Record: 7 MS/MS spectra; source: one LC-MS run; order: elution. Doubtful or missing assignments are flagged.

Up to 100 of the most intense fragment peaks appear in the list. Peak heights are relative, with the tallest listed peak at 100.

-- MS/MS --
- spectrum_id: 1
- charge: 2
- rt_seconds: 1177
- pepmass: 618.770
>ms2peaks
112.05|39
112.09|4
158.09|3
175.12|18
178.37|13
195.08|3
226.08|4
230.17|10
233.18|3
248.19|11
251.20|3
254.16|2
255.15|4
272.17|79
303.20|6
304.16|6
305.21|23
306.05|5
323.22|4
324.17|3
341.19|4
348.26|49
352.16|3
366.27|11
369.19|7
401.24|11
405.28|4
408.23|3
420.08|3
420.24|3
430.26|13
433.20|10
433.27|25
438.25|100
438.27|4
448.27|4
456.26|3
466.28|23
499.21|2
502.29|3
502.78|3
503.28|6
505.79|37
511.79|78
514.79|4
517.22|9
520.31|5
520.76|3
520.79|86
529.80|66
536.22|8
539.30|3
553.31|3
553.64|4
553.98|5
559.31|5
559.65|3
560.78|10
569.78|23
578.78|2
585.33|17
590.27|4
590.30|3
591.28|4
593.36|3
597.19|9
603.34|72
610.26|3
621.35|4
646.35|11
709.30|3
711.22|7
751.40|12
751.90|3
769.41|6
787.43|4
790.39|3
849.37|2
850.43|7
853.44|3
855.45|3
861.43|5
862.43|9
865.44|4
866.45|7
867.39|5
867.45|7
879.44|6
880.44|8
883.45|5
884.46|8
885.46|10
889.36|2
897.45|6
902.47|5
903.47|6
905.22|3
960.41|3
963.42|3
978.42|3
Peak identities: [(175.12, "y1"), (272.17, "y2"), (536.22, "y4"), (433.27, "b1"), (520.31, "b2"), (158.09, "y1-17"), (254.16, "y2-18"), (255.15, "y2-17"), (341.19, "y3-98"), (438.25, "y4-98"), (502.29, "b2-18"), (503.28, "b2-17"), (603.34, "b3-98"), (867.39, "b5-98"), (405.28, "a1"), (569.78, "precursor-98^2+"), (610.26, "precursor-17^2+"), (112.09, "imm R-17"), (305.21, "cleaved tag")]
Potential peptides:
- (+304.21)-QST(+79.97)PS(+79.97)PR - very high

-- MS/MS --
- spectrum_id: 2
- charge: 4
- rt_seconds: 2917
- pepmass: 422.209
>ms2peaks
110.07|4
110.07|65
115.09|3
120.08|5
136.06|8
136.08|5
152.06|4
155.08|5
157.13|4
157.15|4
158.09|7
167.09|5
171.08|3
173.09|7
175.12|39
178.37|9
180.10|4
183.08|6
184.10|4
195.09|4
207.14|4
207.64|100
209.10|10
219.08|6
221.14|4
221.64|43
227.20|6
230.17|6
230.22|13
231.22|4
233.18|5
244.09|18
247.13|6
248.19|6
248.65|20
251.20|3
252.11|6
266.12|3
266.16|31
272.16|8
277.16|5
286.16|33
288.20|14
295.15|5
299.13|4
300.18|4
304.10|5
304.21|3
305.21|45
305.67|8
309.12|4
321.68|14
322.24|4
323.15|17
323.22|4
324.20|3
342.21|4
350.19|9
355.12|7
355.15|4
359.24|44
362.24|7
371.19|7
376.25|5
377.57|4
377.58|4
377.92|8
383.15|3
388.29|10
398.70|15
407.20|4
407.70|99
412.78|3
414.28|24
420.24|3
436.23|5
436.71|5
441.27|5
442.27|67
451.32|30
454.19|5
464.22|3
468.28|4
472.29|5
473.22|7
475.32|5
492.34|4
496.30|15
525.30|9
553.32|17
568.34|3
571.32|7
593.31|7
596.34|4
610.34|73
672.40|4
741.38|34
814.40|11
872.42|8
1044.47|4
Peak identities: [(175.12, "y1"), (288.20, "y2"), (359.24, "y3"), (496.30, "y4"), (248.65, "y4^2+"), (553.32, "y5"), (277.16, "y5^2+"), (610.34, "y6"), (305.67, "y6^2+"), (741.38, "y7"), (371.19, "y7^2+"), (872.42, "y8"), (436.71, "y8^2+"), (1044.47, "y10"), (442.27, "b1"), (221.64, "b1^2+"), (571.32, "b2"), (286.16, "b2^2+"), (321.68, "b3^2+"), (350.19, "b4^2+"), (814.40, "b5"), (407.70, "b5^2+"), (473.22, "b6^2+"), (158.09, "y1-17"), (342.21, "y3-17"), (593.31, "y6-17"), (398.70, "b5-18^2+"), (464.22, "b6-18^2+"), (414.28, "a1"), (167.09, "internal-GH-28"), (195.09, "internal-GH"), (209.10, "internal-HA"), (244.09, "internal-AGD"), (252.11, "internal-GGH"), (266.12, "internal-GHA"), (304.10, "internal-GDM"), (323.15, "internal-GGHA"), (383.15, "internal-MGGH"), (110.07, "imm H"), (305.21, "cleaved tag")]
Potential peptides:
- (+304.21)-HEAGDMMGGHAIR - very high

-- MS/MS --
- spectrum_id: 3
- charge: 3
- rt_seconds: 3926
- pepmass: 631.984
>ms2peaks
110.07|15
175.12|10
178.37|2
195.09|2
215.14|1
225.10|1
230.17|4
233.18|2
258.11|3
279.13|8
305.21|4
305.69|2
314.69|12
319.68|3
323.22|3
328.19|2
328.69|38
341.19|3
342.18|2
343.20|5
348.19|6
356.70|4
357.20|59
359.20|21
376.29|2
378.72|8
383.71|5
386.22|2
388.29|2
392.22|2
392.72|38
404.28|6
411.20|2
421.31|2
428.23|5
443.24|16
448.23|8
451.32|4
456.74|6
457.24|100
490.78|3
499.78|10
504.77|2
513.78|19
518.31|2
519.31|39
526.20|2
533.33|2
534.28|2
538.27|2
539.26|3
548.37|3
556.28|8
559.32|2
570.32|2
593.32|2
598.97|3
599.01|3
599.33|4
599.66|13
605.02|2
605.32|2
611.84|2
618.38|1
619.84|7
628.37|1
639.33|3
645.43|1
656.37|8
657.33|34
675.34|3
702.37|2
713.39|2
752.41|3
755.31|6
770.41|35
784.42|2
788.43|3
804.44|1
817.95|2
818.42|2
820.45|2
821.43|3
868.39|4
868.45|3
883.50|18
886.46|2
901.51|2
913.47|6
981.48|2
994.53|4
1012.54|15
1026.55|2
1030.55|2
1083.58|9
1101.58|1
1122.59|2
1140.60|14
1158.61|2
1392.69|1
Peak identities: [(175.12, "y1"), (359.20, "y3"), (526.20, "y4"), (755.31, "y6"), (868.39, "y7"), (981.48, "y8"), (404.28, "b1"), (519.31, "b2"), (656.37, "b3"), (328.69, "b3^2+"), (713.39, "b4"), (357.20, "b4^2+"), (784.42, "b5"), (392.72, "b5^2+"), (913.47, "b6"), (457.24, "b6^2+"), (1026.55, "b7"), (513.78, "b7^2+"), (570.32, "b8^2+"), (341.19, "y3-18"), (342.18, "y3-17"), (428.23, "y4-98"), (556.28, "y5-98"), (657.33, "y6-98"), (770.41, "y7-98"), (883.50, "y8-98"), (1012.54, "y9-98"), (1083.58, "y10-98"), (1140.60, "y11-98"), (1392.69, "y13-98"), (319.68, "b3-18^2+"), (348.19, "b4-18^2+"), (383.71, "b5-18^2+"), (448.23, "b6-18^2+"), (504.77, "b7-18^2+"), (611.84, "b9-18^2+"), (376.29, "a1"), (628.37, "a3"), (599.33, "precursor-98^3+"), (195.09, "internal-HG"), (215.14, "internal-IT"), (258.11, "internal-GAE"), (110.07, "imm H"), (305.21, "cleaved tag")]
Potential peptides:
- (+304.21)-VDHGAEIITQS(+79.97)PSR - very high

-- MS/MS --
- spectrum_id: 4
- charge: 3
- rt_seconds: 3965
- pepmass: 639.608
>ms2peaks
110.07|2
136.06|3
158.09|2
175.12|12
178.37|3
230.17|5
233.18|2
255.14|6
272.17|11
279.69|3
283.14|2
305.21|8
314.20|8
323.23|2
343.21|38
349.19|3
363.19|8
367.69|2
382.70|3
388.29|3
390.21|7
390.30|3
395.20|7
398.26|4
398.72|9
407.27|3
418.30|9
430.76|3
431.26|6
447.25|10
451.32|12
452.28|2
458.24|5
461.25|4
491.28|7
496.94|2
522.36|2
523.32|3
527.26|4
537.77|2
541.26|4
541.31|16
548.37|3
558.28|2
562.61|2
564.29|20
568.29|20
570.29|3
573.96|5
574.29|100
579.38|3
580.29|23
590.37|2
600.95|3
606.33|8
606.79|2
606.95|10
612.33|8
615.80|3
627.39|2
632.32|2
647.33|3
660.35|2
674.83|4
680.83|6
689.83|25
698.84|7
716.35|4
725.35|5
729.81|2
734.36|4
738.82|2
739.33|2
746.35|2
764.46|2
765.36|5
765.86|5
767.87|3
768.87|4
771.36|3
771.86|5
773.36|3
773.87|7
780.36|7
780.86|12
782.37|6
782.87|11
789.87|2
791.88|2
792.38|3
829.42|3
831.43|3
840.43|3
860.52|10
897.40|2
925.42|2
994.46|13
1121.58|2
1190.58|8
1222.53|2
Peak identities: [(175.12, "y1"), (272.17, "y2"), (343.21, "y3"), (458.24, "y4"), (491.28, "b2"), (158.09, "y1-17"), (255.14, "y2-17"), (527.26, "y5-98"), (398.72, "y7-98^2+"), (537.77, "y9-98^2+"), (647.33, "b4-98"), (925.42, "b6-98"), (541.26, "b7-98^2+"), (738.82, "b10-98^2+"), (606.95, "precursor-98^3+"), (305.21, "cleaved tag")]
Potential peptides:
- (+304.21)-GESS(+79.97)YDRLS(+79.97)DAPR - low
- (+304.21)-GES(+79.97)SYDRLS(+79.97)DAPR - low
The site of the modification is ambiguous.

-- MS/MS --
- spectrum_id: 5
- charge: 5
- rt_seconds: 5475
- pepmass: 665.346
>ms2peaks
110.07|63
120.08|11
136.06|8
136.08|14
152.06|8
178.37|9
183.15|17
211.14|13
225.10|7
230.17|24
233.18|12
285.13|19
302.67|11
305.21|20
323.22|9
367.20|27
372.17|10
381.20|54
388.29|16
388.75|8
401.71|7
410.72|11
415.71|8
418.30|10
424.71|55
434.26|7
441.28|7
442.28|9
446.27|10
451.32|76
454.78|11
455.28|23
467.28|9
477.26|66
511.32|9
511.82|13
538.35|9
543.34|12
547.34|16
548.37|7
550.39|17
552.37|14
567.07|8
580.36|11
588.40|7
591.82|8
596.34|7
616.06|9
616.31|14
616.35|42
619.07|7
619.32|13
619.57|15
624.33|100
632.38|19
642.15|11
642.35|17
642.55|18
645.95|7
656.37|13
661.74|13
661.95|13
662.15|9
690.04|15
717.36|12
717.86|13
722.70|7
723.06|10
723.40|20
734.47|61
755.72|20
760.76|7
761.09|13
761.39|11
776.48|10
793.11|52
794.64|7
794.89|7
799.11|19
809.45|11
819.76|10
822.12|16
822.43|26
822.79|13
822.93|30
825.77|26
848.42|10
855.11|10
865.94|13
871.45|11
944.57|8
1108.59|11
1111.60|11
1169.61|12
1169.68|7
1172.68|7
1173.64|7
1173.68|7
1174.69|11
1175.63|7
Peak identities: [(451.32, "y1"), (550.39, "y2"), (734.47, "y4"), (722.70, "y16^3+"), (755.72, "y17^3+"), (825.77, "y19^3+"), (477.26, "b2"), (624.33, "b3"), (761.39, "b4"), (381.20, "b4^2+"), (848.42, "b5"), (424.71, "b5^2+"), (822.93, "y12-98^2+"), (871.45, "y13-98^2+"), (415.71, "b5-18^2+"), (596.34, "a3"), (661.74, "precursor-18^5+"), (661.95, "precursor-17^5+"), (372.17, "internal-FHS"), (110.07, "imm H"), (120.08, "imm F"), (305.21, "cleaved tag"), (662.15, "precursor-17^5+ isotope")]
Potential peptides:
- (+304.21)-GDFHSPIVLGRPPNTEDRES(+79.97)PSVK(+304.21) - moderate
- (+304.21)-GDFHSPIVLGRPPNT(+79.97)EDRESPSVK(+304.21) - very low
- (+304.21)-GDFHS(+79.97)PIVLGRPPNTEDRESPSVK(+304.21) - very low
The site of the modification is ambiguous.

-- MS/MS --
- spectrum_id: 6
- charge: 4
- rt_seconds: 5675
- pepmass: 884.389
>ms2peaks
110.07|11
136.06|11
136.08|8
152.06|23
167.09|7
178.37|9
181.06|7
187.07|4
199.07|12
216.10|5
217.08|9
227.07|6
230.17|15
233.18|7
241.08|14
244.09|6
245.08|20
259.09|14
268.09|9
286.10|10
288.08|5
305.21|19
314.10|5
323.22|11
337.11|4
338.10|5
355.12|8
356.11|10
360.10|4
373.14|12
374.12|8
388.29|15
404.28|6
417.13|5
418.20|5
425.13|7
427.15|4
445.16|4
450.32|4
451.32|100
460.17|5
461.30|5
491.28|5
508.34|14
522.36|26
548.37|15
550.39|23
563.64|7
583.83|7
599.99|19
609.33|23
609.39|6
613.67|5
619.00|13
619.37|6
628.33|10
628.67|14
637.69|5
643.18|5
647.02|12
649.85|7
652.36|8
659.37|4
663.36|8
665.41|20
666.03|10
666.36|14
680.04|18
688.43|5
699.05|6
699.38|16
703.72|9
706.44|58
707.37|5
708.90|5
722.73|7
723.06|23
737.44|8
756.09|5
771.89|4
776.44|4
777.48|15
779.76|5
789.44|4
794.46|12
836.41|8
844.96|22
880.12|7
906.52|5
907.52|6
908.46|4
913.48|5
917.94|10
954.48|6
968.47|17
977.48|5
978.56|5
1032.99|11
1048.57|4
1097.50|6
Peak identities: [(451.32, "y1"), (522.36, "y2"), (737.44, "y4"), (649.85, "y8^2+"), (707.37, "y9^2+"), (771.89, "y10^2+"), (836.41, "y11^2+"), (917.94, "y12^2+"), (968.47, "y13^2+"), (1032.99, "y14^2+"), (1097.50, "y15^2+"), (908.46, "y17^3+"), (217.08, "b2"), (199.07, "b2-18"), (286.10, "b3-98"), (373.14, "b4-98"), (460.17, "b5-98"), (356.11, "internal-EED-18"), (374.12, "internal-EED"), (136.08, "imm Y"), (305.21, "cleaved tag")]
Potential peptides:
- (+42.01)-SSS(+79.97)SSSS(+79.97)PK(+304.21)EETYEEDREFESQAK(+304.21) - very low
- (+42.01)-SSSS(+79.97)SSS(+79.97)PK(+304.21)EETYEEDREFESQAK(+304.21) - very low
- (+42.01)-SSS(+79.97)SSS(+79.97)SPK(+304.21)EETYEEDREFESQAK(+304.21) - very low
- (+42.01)-SS(+79.97)SSSSS(+79.97)PK(+304.21)EETYEEDREFESQAK(+304.21) - very low
The site of the modification is ambiguous.

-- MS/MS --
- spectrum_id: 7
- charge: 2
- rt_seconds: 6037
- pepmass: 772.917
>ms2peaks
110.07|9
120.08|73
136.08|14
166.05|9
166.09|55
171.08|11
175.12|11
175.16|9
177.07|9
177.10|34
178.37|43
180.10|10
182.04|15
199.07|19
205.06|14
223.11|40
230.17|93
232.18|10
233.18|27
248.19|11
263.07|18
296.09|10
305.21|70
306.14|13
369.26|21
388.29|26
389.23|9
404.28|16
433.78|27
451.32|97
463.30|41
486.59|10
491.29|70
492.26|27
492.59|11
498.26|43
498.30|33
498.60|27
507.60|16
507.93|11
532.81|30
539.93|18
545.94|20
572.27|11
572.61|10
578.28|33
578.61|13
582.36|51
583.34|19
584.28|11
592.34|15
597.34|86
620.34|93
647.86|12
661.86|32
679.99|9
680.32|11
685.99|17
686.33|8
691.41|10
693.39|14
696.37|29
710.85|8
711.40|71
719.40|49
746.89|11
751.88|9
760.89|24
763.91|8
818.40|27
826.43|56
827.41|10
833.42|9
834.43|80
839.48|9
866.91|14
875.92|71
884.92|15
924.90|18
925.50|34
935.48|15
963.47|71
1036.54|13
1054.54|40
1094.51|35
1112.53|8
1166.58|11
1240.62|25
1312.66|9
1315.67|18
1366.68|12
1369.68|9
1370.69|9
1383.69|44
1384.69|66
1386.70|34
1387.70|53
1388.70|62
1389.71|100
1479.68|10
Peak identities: [(451.32, "y1"), (582.36, "y2"), (711.40, "y3"), (826.43, "y4"), (925.50, "y5"), (1054.54, "y6"), (491.29, "b1"), (620.34, "b2"), (719.40, "b3"), (834.43, "b4"), (963.47, "b5"), (1094.51, "b6"), (693.39, "y3-18"), (1036.54, "y6-18"), (463.30, "a1"), (592.34, "a2"), (691.41, "a3"), (935.48, "a5"), (763.91, "precursor-18^2+"), (305.21, "cleaved tag")]
Potential peptides:
- (+304.21)-WEVDEMK(+304.21) - very high

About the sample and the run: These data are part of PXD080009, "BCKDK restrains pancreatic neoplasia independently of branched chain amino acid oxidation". Sample from Mus musculus. The digesting enzyme was trypsin. Acquisition: HCD on Orbitrap Fusion Lumos.